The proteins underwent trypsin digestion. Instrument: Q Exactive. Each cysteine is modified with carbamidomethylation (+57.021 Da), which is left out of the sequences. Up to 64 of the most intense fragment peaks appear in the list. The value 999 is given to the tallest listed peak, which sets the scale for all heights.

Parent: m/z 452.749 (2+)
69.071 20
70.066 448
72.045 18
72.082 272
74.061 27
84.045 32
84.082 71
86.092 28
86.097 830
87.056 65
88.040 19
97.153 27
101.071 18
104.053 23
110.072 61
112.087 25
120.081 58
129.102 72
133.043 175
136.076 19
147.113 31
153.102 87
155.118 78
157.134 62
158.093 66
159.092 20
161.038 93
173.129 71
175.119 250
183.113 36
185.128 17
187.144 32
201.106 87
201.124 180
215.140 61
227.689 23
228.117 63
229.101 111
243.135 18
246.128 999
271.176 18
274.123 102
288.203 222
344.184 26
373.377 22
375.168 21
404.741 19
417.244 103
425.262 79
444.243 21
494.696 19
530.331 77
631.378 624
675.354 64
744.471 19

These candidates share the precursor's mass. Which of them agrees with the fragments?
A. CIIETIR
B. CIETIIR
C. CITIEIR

C (CITIEIR).

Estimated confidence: 0.99
Assignments:
m/z 246.128: a2
m/z 86.097: L/I immonium
m/z 631.378: y5
m/z 175.119: y1
m/z 288.203: y2
m/z 133.043: a1
m/z 417.244: y3
m/z 274.123: b2
m/z 530.331: y4
m/z 158.093: y1-NH3
m/z 215.140: IT internal
m/z 187.144: IT-CO internal
m/z 84.045: E-H2O immonium
m/z 74.061: T immonium
m/z 344.184: TIE internal
m/z 112.087: R-NH3 immonium
m/z 375.168: b3
m/z 744.471: y6
m/z 243.135: IE internal
m/z 271.176: y2-NH3